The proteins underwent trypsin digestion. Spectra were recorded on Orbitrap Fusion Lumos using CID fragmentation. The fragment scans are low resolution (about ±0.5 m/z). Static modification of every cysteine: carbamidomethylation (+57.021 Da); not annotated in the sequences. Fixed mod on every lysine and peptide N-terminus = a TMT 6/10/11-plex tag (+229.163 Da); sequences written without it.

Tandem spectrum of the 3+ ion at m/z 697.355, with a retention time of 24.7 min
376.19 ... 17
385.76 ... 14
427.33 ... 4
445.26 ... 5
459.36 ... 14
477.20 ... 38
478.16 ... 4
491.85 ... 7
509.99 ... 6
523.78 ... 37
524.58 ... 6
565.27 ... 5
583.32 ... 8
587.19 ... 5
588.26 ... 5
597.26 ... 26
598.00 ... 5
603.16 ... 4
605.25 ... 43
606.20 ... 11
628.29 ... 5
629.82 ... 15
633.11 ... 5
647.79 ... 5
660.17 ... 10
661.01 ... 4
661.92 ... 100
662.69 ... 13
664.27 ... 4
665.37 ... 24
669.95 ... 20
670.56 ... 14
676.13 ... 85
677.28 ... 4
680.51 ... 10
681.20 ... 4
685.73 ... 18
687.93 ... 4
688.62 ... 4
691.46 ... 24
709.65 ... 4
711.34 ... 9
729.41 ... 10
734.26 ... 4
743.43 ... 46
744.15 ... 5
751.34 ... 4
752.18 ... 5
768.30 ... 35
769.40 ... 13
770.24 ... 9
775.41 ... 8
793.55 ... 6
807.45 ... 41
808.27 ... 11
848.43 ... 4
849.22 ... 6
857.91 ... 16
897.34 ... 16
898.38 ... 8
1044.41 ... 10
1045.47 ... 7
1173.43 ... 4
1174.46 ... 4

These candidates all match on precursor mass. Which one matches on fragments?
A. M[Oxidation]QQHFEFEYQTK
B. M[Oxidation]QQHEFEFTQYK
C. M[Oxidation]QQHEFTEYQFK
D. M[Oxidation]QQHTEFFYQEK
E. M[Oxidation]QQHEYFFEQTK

A, M[Oxidation]QQHFEFEYQTK.

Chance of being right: 0.99
What each peak is: 376.19 = y1 | 477.20 = y2 | 605.25 = y3 | 768.30 = y4 | 897.34 = y5 | 1044.41 = y6 | 1173.43 = y7 | 729.41 = y9^2 | 633.11 = b3 | 385.76 = b4^2 | 459.36 = b5^2 | 523.78 = b6^2 | 597.26 = b7^2 | 661.92 = b8^2 | 743.43 = b9^2 | 807.45 = b10^2 | 751.34 = y4-NH3 | 752.18 = b4-H2O | 734.26 = b9-H2O^2 | 857.91 = b11^2 or y11^2 | 691.46 = precursor-H2O^3 | 478.16 = y2 13C | 606.20 = y3 13C | 769.40 = y4 13C | 898.38 = y5 13C | 1045.47 = y6 13C